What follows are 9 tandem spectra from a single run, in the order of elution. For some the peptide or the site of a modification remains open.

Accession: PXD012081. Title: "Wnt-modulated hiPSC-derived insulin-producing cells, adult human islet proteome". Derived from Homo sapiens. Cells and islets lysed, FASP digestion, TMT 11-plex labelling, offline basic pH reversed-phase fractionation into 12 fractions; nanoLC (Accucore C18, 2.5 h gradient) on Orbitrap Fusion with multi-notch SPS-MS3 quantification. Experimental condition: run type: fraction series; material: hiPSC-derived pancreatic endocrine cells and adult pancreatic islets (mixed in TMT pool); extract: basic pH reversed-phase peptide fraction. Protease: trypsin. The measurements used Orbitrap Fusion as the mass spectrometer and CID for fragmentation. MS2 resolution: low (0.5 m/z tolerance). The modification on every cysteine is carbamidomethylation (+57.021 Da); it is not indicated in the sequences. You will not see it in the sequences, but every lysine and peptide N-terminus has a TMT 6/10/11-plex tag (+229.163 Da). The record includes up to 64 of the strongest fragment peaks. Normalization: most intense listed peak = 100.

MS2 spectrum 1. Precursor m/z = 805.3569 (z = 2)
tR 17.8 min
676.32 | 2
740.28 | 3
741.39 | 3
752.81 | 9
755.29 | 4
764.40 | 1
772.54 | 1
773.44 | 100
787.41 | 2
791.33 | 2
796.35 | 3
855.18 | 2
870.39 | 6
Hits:
1. YCSDDCGM[Oxidation]K	strong, 90%
Molecular formula: C59[13C]8H106N14[15N]2O23S3
Calculated monoisotopic mass: 1608.6988 Da
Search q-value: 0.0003
Residues whose order the peaks leave open: Y1-D4, C6-K9
Fragment annotation: 740.28 y4, 755.29 b4, 796.35 prec-H2O^2, 870.39 b5

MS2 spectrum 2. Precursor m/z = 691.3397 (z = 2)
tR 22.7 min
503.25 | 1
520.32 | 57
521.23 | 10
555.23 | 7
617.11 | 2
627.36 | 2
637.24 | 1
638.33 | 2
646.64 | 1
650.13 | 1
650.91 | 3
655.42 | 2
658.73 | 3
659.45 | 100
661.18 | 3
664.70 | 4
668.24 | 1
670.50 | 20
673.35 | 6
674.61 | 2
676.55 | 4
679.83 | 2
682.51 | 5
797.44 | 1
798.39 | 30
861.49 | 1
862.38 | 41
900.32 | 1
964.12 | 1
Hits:
1. NQQM[Oxidation]DPFTR	weak, 60%
Fragment annotation: 520.32 y4, 521.23 y4 M+1, 682.51 prec-H2O^2, 862.38 b5

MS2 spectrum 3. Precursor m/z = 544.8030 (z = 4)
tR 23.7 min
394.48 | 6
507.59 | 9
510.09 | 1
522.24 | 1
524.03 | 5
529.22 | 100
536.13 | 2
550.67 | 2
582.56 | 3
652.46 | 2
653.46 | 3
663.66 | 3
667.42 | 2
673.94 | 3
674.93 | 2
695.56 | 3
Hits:
1. KAEPEPM[Oxidation]REEEK	weak, 60%
Fragment annotation: 394.48 b3^2, 507.59 b5^2, 582.56 y7^2, 695.56 y9^2

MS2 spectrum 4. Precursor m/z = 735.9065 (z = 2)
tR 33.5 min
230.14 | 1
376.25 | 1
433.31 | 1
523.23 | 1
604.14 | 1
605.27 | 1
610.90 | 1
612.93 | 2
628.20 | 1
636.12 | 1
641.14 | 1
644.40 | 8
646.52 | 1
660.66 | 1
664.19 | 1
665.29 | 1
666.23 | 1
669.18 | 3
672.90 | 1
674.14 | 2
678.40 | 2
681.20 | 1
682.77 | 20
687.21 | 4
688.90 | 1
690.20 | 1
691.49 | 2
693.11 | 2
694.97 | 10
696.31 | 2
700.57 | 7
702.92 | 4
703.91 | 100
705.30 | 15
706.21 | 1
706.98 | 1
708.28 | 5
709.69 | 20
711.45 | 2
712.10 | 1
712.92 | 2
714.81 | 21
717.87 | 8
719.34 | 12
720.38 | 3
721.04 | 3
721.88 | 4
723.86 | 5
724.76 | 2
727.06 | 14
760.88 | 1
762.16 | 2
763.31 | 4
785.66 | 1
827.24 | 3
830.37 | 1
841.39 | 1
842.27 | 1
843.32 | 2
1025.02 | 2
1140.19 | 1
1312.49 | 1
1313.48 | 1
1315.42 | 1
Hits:
1. TM[Oxidation]YSVPNGK	strong, 90%
Molecular formula: C59[13C]8H109N13[15N]2O19S
Calculated monoisotopic mass: 1469.7954 Da
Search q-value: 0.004
Residues whose order the peaks leave open: T1-V5, P6-K9
Fragment annotation: 644.40 y4, 727.06 prec-H2O^2, 827.24 b5

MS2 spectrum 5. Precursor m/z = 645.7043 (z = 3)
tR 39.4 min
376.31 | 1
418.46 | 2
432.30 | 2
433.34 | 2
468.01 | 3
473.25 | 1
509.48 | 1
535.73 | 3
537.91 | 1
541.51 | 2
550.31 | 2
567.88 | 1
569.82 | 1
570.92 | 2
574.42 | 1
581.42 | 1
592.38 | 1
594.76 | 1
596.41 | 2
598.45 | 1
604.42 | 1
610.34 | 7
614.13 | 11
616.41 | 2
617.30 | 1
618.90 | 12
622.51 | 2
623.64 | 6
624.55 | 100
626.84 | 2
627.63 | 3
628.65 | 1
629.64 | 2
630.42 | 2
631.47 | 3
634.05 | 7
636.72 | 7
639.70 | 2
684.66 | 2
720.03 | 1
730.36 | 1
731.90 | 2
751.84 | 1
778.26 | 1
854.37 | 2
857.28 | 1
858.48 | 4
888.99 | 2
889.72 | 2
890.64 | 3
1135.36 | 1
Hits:
1. KIYAM[Oxidation]GGGSYGK	strong, 90%
Molecular formula: C79[13C]12H146N17[15N]3O23S
Calculated monoisotopic mass: 1934.0904 Da
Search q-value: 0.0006
Residues whose order the peaks leave open: K1-Y3, G6-S9, G11-K12
Fragment annotation: 432.30 b3^2, 433.34 y2, 468.01 b4^2, 541.51 b5^2, 596.41 y3

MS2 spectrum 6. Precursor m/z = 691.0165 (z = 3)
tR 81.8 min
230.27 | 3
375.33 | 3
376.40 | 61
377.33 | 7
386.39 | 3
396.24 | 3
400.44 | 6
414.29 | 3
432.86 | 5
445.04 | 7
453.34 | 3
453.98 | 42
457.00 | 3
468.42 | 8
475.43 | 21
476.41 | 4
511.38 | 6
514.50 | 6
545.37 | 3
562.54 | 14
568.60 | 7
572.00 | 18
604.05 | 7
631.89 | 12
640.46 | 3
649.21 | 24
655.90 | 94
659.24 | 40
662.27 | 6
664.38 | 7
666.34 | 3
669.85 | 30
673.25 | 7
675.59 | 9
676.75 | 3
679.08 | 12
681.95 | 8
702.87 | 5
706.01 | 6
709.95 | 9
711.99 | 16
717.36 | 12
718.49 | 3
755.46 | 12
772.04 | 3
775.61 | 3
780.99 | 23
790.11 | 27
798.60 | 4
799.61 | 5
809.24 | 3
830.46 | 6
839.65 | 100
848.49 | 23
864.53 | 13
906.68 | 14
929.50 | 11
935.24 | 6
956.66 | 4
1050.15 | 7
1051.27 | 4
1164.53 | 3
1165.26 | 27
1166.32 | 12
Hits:
1. IASSEFADDPCSSVK	very strong, 99%
Molecular formula: C83[13C]8H145N19[15N]2O31S
Calculated monoisotopic mass: 2070.0345 Da
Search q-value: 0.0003
Residues whose order the peaks leave open: I1-A2, S3-E5
Fragment annotation: 376.40 y1, 377.33 y1 M+1, 386.39 a2, 414.29 b2, 453.98 y6^2, 468.42 b7^2, 475.43 y2, 476.41 y2 M+1, 511.38 y7^2, 545.37 y3-NH3, 562.54 y3, 631.89 b10^2, 649.21 y4, 711.99 b11^2, 717.36 b5, 718.49 b5 M+1, 755.46 b12^2, 790.11 b13-H2O^2, 839.65 b14-H2O^2, 848.49 b14^2, 864.53 b6, 906.68 y6

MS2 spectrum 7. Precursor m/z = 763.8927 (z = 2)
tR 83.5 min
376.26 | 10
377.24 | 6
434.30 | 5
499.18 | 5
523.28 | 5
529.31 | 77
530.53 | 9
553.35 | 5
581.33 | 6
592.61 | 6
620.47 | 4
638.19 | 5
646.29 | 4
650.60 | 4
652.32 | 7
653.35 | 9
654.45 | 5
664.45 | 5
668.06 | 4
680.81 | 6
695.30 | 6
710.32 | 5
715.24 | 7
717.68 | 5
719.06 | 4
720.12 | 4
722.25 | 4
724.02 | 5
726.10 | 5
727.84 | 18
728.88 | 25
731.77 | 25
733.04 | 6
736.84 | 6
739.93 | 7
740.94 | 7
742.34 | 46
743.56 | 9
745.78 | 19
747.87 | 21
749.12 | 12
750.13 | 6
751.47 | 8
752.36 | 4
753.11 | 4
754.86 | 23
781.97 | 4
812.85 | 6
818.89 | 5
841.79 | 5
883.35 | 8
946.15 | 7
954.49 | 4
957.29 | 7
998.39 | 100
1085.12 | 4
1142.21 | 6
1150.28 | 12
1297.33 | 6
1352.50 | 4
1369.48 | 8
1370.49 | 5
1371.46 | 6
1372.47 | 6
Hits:
1. FGFGGSTDSGPIR	very strong, 99%
Molecular formula: C65[13C]4H104N17[15N]O21
Calculated monoisotopic mass: 1525.7728 Da
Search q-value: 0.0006
Residues whose order the peaks leave open: S6-T7, S9-I12
Fragment annotation: 434.30 b2, 529.31 y5, 553.35 a3, 581.33 b3, 638.19 b4, 695.30 b5, 754.86 prec-H2O^2, 883.35 b7, 998.39 b8, 1150.28 y12, 1352.50 b12

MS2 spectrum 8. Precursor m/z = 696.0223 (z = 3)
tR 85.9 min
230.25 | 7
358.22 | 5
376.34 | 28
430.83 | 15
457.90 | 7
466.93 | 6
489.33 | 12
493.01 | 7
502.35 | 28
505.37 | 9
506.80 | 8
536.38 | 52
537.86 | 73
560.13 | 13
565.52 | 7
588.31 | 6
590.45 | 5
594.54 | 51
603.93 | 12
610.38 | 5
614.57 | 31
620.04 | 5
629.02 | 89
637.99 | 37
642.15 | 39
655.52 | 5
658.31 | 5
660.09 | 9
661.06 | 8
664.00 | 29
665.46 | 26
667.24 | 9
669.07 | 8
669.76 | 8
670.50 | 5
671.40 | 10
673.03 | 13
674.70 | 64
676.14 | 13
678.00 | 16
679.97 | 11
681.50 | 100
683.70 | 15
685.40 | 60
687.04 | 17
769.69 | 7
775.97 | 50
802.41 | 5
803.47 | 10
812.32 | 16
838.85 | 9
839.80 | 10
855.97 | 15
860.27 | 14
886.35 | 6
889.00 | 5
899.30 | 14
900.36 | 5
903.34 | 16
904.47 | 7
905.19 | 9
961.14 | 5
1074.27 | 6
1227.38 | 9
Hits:
1. DQEGDSAAALSLYCK	strong, 90%
Molecular formula: C83[13C]8H146N20[15N]2O31S
Calculated monoisotopic mass: 2085.0454 Da
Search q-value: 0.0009
Residues whose order the peaks leave open: D1-A7, L12-Y13
Fragment annotation: 358.22 y1-H2O, 376.34 y1, 457.90 b7-H2O^2, 466.93 b7^2, 502.35 b8^2, 506.80 y6^2, 536.38 y2, 537.86 b9^2, 594.54 b10^2, 629.02 b11-H2O^2, 637.99 b11^2, 685.40 b12-H2O^2, 775.97 b13^2, 812.32 y4, 855.97 b14^2, 899.30 y5, 900.36 y5 M+1, 1074.27 b9

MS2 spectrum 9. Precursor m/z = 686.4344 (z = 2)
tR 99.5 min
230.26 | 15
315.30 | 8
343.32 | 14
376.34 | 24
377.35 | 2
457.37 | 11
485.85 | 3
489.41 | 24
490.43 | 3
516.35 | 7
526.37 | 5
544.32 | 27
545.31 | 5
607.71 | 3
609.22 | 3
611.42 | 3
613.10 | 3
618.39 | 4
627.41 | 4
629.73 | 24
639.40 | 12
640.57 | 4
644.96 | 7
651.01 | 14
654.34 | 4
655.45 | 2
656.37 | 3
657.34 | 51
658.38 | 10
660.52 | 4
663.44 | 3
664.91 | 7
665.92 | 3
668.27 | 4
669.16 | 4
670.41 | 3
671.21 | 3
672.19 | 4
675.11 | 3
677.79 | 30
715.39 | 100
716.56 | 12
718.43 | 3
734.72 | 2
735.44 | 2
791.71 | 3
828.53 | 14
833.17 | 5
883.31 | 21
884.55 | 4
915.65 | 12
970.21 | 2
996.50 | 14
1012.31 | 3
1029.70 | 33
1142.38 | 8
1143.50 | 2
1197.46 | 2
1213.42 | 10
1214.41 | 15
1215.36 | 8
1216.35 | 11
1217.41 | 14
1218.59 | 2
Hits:
1. INSLPEIK	very strong, 99%
Molecular formula: C57[13C]8H112N12[15N]2O17
Calculated monoisotopic mass: 1370.8539 Da
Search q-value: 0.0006
Residues whose order the peaks leave open: none
Fragment annotation: 315.30 a1, 343.32 b1, 376.34 y1, 377.35 y1 M+1, 457.37 b2, 489.41 y2, 490.43 y2 M+1, 516.35 a3, 526.37 b3-H2O, 544.32 b3, 545.31 b3 M+1, 618.39 y3, 639.40 b4-H2O, 640.57 b4-H2O M+1, 657.34 b4, 658.38 b4 M+1, 677.79 prec-H2O^2, 715.39 y4, 716.56 y4 M+1, 828.53 y5, 883.31 b6, 915.65 y6, 996.50 b7, 1029.70 y7